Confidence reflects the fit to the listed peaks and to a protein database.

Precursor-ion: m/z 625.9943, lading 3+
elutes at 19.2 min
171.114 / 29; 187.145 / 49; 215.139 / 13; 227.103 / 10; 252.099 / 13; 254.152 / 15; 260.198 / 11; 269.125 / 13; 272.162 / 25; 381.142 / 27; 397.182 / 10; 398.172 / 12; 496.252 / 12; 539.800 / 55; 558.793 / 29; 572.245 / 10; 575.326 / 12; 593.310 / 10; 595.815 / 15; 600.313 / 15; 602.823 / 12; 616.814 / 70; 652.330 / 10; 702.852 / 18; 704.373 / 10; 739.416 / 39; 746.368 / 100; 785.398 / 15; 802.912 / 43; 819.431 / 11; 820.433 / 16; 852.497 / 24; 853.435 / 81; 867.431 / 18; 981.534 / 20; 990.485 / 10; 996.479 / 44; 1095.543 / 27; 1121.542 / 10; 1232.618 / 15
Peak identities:
| m/z | ion |
|---|---|
| 575.326 | y4+ |
| 704.373 | y5+ +E |
| 867.431 | y6+ +Y |
| 996.479 | y7+ +E |
| 1095.543 | y8+ +V |
| 1232.618 | y9+ +H |
| 616.814 | y9++ |
| 652.330 | y10++ +A |
| 702.852 | y11++ +T |
| 746.368 | y12++ +S |
| 802.912 | y13++ +I |
| 853.435 | y14++ +T |
| 171.114 | b2+ +GI |
| 272.162 | b3+ +T |
| 254.152 | b3-H2O+ |
| 785.398 | b14-H2O++ |
| 187.145 | int IT-CO |
| 215.139 | int IT |
What it could be:
* GITISTAHVEYETK[Carbamidomethyl]NR, probability 70%
Measured neutral mass: 1874.961 Da

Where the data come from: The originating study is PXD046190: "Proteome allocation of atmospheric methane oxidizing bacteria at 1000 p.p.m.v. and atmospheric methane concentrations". The study covers Methylocystis rosea SV97 and Methylocapsa palsarum. Protease: trypsin. Peptides were fragmented with HCD and the spectra were recorded on Orbitrap Exploris 480.